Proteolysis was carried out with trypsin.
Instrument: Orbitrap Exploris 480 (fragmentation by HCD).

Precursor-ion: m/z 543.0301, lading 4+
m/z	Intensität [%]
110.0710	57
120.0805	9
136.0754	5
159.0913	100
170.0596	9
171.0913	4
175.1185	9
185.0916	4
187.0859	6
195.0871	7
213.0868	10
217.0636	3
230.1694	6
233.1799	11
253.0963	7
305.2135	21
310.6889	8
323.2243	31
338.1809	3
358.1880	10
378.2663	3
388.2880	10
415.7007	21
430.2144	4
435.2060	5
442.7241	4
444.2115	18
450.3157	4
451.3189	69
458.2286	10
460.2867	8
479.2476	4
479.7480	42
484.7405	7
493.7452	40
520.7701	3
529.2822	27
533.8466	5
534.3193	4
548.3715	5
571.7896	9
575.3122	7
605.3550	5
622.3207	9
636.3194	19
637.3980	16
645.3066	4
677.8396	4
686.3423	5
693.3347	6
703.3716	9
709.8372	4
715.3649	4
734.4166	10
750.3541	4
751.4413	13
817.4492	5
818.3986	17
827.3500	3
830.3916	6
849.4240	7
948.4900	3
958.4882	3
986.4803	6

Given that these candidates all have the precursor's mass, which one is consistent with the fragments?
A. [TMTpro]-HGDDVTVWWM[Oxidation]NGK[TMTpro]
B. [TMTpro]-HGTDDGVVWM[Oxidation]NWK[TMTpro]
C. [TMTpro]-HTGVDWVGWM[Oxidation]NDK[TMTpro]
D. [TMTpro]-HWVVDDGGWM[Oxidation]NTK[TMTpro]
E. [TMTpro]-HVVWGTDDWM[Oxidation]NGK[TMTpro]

Answer: B
Count of matched b and y ions: 1 for A, 12 for B, 1 for C, 1 for D and 1 for E.

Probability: 99%
Labelled peaks:
- 110.0710: Imm-H
- 159.0913: Imm-W
- 305.2135: tag ion
- 310.6889: y(2)-NH3^2
- 358.1880: b(4)^2
- 415.7007: b(5)^2
- 435.2060: b(6)-H2O^2
- 444.2115: b(6)^2
- 451.3189: y(1)
- 484.7405: b(7)-H2O^2
- 493.7452: b(7)^2
- 636.3194: b(9)^2
- 637.3980: y(2)
- 709.8372: b(10)^2
- 715.3649: b(4)
- 734.4166: y(3)-NH3
- 751.4413: y(3)
- 830.3916: b(5)
- 958.4882: a(7)
- 986.4803: b(7)